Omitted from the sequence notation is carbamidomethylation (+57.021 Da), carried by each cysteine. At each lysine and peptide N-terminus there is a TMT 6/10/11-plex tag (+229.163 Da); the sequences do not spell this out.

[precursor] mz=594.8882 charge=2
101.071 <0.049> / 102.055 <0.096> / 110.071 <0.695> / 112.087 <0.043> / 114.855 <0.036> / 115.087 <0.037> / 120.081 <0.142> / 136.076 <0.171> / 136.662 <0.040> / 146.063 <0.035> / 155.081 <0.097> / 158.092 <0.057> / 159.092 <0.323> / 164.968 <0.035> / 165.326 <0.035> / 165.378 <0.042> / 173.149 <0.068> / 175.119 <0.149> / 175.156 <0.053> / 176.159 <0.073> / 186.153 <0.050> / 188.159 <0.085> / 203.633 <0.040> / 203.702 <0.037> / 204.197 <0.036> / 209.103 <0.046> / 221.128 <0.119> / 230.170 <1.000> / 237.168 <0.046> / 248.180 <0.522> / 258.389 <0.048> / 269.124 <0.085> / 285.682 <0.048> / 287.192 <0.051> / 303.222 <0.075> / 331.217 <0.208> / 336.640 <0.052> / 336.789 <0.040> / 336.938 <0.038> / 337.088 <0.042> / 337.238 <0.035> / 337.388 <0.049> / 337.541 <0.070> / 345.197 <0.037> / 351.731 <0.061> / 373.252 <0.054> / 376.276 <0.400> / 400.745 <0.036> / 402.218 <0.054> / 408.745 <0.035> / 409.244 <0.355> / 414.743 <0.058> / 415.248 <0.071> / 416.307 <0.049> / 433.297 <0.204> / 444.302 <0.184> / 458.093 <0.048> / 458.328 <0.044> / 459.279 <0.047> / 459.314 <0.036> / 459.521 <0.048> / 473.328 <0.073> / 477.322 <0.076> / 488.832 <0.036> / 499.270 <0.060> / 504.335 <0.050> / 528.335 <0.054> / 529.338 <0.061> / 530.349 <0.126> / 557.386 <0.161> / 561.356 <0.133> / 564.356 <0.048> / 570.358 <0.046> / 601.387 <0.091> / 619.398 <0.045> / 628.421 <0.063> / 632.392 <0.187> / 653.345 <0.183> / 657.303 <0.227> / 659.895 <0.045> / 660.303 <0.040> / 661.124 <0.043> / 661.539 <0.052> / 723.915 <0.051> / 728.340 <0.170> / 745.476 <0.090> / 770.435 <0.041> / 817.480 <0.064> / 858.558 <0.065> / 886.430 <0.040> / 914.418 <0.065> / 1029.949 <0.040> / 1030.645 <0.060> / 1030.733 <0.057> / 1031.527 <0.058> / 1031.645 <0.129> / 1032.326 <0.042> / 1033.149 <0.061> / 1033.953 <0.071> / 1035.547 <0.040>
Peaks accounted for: 376.276 y1 +K; 504.335 y2 +Q; 561.356 y3 +G; 632.392 y4 +A; 745.476 y5 +I; 858.558 y6 +L; 331.217 b1 +T; 444.302 b2 +L; 557.386 b3 +I; 628.421 b4 +A; 303.222 a1; 416.307 a2; 101.071 imm(Q); 230.170 intact tag
Proposed peptides:
1. TLIAGQK, probability 0.99
Chemical formula: C48[13C]8H99N11[15N]2O14; Precursor mass error: -2.1 ppm; Share of listed intensity explained: 27%; Bond coverage: 6 of 6; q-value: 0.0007; Protein: E3 ubiquitin-protein ligase UBR5 (Ubr5, Q80TP3); Organism: Mus musculus; Precursor neutral mass: 1187.762 Da

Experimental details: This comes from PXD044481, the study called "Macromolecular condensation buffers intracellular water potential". Sample: Mus musculus. Peptides were generated by digestion with trypsin. How were the spectra acquired? On Q Exactive, using HCD.